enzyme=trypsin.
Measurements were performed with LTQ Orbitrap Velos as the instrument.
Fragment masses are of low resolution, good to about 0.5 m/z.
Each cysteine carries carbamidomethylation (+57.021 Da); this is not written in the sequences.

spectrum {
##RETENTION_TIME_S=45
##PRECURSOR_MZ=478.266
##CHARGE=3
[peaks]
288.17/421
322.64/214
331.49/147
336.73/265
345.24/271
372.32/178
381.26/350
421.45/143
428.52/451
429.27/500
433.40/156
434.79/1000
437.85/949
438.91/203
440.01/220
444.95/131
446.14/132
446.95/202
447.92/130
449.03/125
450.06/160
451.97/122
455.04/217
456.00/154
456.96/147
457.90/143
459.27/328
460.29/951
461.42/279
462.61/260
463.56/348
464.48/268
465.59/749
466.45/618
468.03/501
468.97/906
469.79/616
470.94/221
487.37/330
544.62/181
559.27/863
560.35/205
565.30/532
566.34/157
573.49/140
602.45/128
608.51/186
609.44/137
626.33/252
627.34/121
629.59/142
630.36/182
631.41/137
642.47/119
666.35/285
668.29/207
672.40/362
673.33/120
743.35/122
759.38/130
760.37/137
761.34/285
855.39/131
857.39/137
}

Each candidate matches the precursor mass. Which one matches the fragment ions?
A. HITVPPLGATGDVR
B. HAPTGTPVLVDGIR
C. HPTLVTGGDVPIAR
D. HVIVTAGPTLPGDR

HAPTGTPVLVDGIR, labeled B.

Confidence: very strong, 99%
Annotation: 288.17 (y2), 345.24 (y3), 381.26 (b8++), 434.79 (y8++), 437.85 (b9++), 460.29 (y4), 461.42 (y4 isotope), 487.37 (b10++), 559.27 (y5), 560.35 (y5 isotope), 565.30 (b6), 566.34 (b6 isotope), 573.49 (b12++), 672.40 (y6), 673.33 (y6 isotope), 743.35 (b8-H2O), 761.34 (b8)